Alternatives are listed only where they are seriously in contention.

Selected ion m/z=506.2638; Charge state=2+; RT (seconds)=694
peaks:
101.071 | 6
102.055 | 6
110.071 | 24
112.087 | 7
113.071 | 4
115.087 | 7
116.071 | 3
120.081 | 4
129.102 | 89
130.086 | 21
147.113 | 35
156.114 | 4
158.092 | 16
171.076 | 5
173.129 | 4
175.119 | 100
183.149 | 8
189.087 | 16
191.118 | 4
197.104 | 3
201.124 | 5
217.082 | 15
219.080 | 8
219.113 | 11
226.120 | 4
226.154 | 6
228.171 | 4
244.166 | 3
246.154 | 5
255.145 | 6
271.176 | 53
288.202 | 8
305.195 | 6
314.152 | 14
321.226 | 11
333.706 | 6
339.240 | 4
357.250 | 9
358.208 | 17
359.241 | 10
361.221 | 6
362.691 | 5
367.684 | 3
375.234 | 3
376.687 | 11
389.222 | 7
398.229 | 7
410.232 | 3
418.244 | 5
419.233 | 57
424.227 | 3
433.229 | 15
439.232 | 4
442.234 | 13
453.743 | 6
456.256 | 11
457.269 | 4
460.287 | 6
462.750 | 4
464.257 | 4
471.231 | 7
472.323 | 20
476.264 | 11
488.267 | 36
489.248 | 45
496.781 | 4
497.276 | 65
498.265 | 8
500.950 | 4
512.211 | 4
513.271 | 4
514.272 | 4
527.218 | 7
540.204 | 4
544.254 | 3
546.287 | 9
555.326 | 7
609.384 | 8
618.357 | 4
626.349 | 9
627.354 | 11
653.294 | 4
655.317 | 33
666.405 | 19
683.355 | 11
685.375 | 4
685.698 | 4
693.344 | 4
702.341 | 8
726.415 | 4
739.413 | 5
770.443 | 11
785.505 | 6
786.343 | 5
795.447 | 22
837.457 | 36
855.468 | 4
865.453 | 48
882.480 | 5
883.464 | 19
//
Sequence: SEEGHLLAR 99%
Modified residues: none | Elemental formula: C42H70N14O15 | Precursor error: -1.4 ppm | Share of listed intensity explained: 25% | Bond coverage: 8 of 8 | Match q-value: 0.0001 | From protein: Transferase hexapeptide repeat containing protein (Amuc_0814, B2UQB2) | Residues: 59-67 | Species: Akkermansia muciniphila | Observed mass: 1010.513 Da | Residues whose order the peaks leave open: none
Peak identities: 102.055 = E immonium, 110.071 = H immonium, 112.087 = R-NH3 immonium, 158.092 = y1-NH3, 175.119 = y1, 189.087 = a2, 217.082 = b2, 246.154 = y2, 305.195 = y5^2, 333.706 = y6^2, 359.241 = y3, 389.222 = y7-H2O^2, 398.229 = y7^2, 453.743 = y8-H2O^2, 462.750 = y8^2, 472.323 = y4, 512.211 = a5, 540.204 = b5, 609.384 = y5, 653.294 = b6, 666.405 = y6, 795.447 = y7

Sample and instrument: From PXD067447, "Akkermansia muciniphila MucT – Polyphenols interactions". The sample was obtained from Akkermansia muciniphila ATCC BAA-835. The sample: strain: MucT (ATCC BAA-835); material: cells; medium: basal medium; treatment: vehicle control; time: 12 h. The enzyme used for digestion was trypsin. MS2 spectra: HCD, acquired on Orbitrap Exploris 480.